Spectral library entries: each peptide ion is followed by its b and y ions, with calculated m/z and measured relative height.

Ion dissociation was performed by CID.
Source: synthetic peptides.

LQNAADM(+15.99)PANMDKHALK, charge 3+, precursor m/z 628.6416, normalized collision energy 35
- 242.150(9.4) [b2]
- 260.197(0.3) [y2]
- 298.698(0.5) [y5++]
- 331.234(0.3) [y3]
- 356.193(1.9) [b3]
- 356.211(1.9) [y6++]
- 421.731(0.3) [y7++]
- 427.230(3.0) [b4]
- 468.293(1.1) [y4]
- 478.753(0.5) [y8++]
- 498.267(1.3) [b5]
- 514.271(0.5) [y9++]
- 596.388(3.9) [y5]
- 613.294(1.7) [b6]
- 636.315(2.2) [y11++]
- 693.829(5.6) [y12++]
- 711.415(0.6) [y6]
- 729.347(17.2) [y13++]
- 760.329(0.7) [b7]
- 764.866(14.1) [y14++]
- 777.345(1.2) [b14++]
- 812.864(2.4) [b15++]
- 821.887(100.0) [y15++]
- 842.455(2.0) [y7]
- 857.382(0.1) [b8]
- 869.406(1.9) [b16++]
- 885.917(1.6) [y16++]
- 928.419(0.3) [b9]
- 956.498(0.7) [y8]
- 1027.535(0.1) [y9]
- 1042.462(0.2) [b10]
- 1124.588(0.6) [y10]
- 1288.530(0.1) [b12]
- 1386.650(0.1) [y12]

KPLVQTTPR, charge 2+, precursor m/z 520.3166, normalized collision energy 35
- 175.119(0.1) [y1]
- 237.637(0.3) [y4++]
- 334.211(0.2) [b6++]
- 384.734(0.1) [b7++]
- 407.743(1.3) [y7++]
- 433.261(0.1) [b8++]
- 438.307(0.6) [b4]
- 474.267(23.4) [y4]
- 566.366(5.3) [b5]
- 602.326(63.1) [y5]
- 667.414(3.2) [b6]
- 701.394(92.2) [y6]
- 768.461(7.4) [b7]
- 814.478(56.8) [y7]
- 865.514(1.2) [b8]
- 911.531(100.0) [y8]

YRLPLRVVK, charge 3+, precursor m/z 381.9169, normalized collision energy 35
- 147.113(10.3) [y1]
- 160.589(0.1) [b2++]
- 173.128(0.2) [y3++]
- 217.132(0.7) [b3++]
- 246.181(1.3) [y2]
- 251.179(1.2) [y4++]
- 265.658(1.6) [b4++]
- 320.172(3.5) [b2]
- 345.250(1.7) [y3]
- 356.247(2.9) [y6++]
- 400.250(23.4) [b6++]
- 412.789(5.1) [y7++]
- 433.256(7.7) [b3]
- 449.785(28.8) [b7++]
- 490.840(2.5) [y8++]
- 499.319(100.0) [b8++]
- 501.351(2.5) [y4]
- 530.309(0.3) [b4]
- 614.435(1.0) [y5]
- 643.393(1.1) [b5]
- 711.488(0.7) [y6]
- 898.562(0.1) [b7]

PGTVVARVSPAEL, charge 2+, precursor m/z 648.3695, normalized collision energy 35
- 256.129(4.2) [b3]
- 261.145(3.2) [y2]
- 332.182(1.3) [y3]
- 355.198(6.2) [b4]
- 386.222(0.4) [y7++]
- 390.740(0.2) [b8++]
- 429.234(50.6) [y4]
- 434.256(0.8) [b9++]
- 454.266(5.3) [b5]
- 471.274(0.5) [y9++]
- 482.782(3.5) [b10++]
- 516.266(14.6) [y5]
- 518.301(8.7) [b11++]
- 525.303(3.8) [b6]
- 582.822(100.0) [b12++]
- 615.335(4.8) [y6]
- 681.404(9.7) [b7]
- 771.436(6.6) [y7]
- 780.473(19.3) [b8]
- 842.473(20.4) [y8]
- 867.505(66.0) [b9]
- 941.541(18.4) [y9]
- 964.557(0.4) [b10]
- 1035.595(9.0) [b11]
- 1040.610(4.8) [y10]
- 1141.658(3.1) [y11]
- 1164.637(2.0) [b12]
- 1198.679(1.6) [y12]

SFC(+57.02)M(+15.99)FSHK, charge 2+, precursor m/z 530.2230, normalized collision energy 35
- 235.108(17.5) [b2]
- 259.640(0.5) [y4++]
- 284.172(9.3) [y2]
- 333.157(1.0) [y5++]
- 371.204(16.7) [y3]
- 395.138(16.3) [b3]
- 413.173(92.5) [y6++]
- 457.170(1.1) [b7++]
- 486.707(29.2) [y7++]
- 518.272(19.6) [y4]
- 542.174(3.7) [b4]
- 665.308(34.5) [y5]
- 689.242(5.3) [b5]
- 776.274(3.7) [b6]
- 825.338(100.0) [y6]
- 913.333(22.3) [b7]
- 972.407(0.2) [y7]

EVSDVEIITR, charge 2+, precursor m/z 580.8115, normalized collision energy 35
- 175.119(3.4) [y1]
- 229.118(7.7) [b2]
- 276.167(42.9) [y2]
- 316.150(1.0) [b3]
- 316.192(1.0) [y5++]
- 365.727(0.6) [y6++]
- 389.251(89.7) [y3]
- 423.240(1.2) [y7++]
- 431.177(4.9) [b4]
- 466.756(15.3) [y8++]
- 502.335(50.0) [y4]
- 516.290(1.1) [y9++]
- 530.246(11.8) [b5]
- 631.377(100.0) [y5]
- 659.288(4.5) [b6]
- 730.446(17.7) [y6]
- 772.372(6.7) [b7]
- 845.473(8.7) [y7]
- 885.456(6.3) [b8]
- 932.505(37.3) [y8]
- 986.504(2.3) [b9]
- 1031.573(0.1) [y9]